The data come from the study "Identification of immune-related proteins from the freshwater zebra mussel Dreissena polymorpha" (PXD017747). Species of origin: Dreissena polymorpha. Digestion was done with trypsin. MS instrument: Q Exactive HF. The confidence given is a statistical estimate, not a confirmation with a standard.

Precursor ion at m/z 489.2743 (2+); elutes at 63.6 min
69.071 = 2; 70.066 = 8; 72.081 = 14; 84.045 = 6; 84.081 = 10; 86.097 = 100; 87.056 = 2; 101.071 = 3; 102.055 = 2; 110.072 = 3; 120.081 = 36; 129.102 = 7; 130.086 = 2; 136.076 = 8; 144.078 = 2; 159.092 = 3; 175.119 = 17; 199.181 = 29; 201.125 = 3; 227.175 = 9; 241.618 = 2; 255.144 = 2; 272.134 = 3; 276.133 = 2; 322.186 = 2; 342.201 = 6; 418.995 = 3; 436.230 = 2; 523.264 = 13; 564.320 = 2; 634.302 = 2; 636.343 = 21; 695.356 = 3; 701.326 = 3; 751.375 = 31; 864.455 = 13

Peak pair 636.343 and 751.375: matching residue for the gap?
Peak-to-peak difference 115.032; matches aspartate (D), residue mass 115.027.

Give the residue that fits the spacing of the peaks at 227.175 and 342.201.
The gap amounts to 115.026; the matching residue is aspartate (D) at residue mass 115.027.

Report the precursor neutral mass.
976.534 Da = 2 × (m/z − 1.00728).

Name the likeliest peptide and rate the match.
1. ILDLSFNR: 95%

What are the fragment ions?
86.097 (immonium L/I), 120.081 (immonium F), 751.375 (y(6)), 199.181 (a(2)), 636.343 (y(5)), 175.119 (y(1)), 523.264 (y(4)), 864.455 (y(7)), 227.175 (b(2)), 342.201 (b(3)), 201.125 (internal LS), 272.134 (y(2)-NH3), 436.230 (y(3)), 87.056 (immonium N)

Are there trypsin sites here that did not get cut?
No missed sites.